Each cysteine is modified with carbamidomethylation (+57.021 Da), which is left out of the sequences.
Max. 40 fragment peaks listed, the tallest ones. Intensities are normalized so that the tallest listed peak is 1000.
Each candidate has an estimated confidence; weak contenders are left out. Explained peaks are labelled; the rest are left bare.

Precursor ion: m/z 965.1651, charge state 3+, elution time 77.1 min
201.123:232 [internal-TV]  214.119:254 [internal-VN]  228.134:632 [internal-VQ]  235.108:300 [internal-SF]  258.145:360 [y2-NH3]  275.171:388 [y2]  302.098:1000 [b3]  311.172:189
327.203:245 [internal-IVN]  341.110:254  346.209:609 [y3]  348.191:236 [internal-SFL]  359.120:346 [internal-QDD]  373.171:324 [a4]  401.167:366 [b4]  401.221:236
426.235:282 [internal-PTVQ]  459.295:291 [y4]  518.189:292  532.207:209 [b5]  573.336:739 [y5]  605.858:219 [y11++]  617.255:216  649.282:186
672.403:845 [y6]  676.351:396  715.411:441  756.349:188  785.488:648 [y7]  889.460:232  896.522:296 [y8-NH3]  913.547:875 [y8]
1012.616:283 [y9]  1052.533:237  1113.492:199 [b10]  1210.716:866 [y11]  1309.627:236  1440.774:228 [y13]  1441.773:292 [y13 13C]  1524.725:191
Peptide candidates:
  ADDVMYSFLALVQDDPTVQIVNLAQK (99%)
PTMs: none
Formula: C129H205N31O42S
Calculated monoisotopic mass: 2892.4579 Da
Error: +5.4 ppm
Share of listed intensity explained: 78%
Cleavages seen: 14 of 25
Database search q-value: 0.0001
Taxon: Aliivibrio salmonicida
Observed mass: 2892.473 Da

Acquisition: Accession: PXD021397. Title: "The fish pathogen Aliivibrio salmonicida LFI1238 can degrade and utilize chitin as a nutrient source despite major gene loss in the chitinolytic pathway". Material from Aliivibrio salmonicida LFI1238 was analysed. Conditions of this sample: strain: LFI1238; medium: minimal medium with 1% beta-chitin as sole carbon source; time: mid-exponential phase. Protease for the digest: trypsin. Acquired on Q Exactive with HCD.